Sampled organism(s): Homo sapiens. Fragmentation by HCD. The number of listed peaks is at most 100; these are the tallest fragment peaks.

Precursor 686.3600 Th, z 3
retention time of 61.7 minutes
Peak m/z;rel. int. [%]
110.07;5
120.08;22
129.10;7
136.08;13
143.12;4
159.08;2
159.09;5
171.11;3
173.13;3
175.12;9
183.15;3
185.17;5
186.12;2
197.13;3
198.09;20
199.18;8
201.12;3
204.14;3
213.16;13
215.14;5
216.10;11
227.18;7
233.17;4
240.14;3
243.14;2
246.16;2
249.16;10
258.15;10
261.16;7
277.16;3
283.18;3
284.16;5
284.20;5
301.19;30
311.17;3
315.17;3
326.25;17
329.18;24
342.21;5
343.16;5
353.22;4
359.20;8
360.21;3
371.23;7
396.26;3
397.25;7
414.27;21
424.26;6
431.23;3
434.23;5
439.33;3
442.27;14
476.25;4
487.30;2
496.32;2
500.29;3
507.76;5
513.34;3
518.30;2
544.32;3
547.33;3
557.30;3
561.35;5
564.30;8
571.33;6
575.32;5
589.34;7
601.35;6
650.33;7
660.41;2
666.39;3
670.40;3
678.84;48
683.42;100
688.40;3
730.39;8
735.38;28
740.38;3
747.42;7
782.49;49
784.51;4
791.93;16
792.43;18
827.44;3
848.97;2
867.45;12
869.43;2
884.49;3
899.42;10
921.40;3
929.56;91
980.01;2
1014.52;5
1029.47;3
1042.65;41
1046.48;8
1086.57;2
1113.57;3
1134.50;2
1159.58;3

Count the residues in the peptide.
Peptide length = 18 residues.

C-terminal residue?
Arginine, R.

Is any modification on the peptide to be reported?
No, none to report.

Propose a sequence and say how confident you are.
VDFILLGGDLFHENKPSR (prob. 90%)

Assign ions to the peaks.
| m/z | ion |
|---|---|
| 110.07 | imm H |
| 120.08 | imm F |
| 175.12 | y1 |
| 284.20 | internal LLG |
| 343.16 | internal LGGD |
| 359.20 | y3 |
| 434.23 | y7++ |
| 487.30 | y4 |
| 507.76 | y8++ |
| 564.30 | y9++ |
| 601.35 | y5 |
| 650.33 | y11++ |
| 678.84 | y12++ |
| 683.42 | b6-H2O |
| 730.39 | y6 |
| 735.38 | y13++ |
| 791.93 | y14++ |
| 792.43 | y14++ isotope |
| 867.45 | y7 |
| 1014.52 | y8 |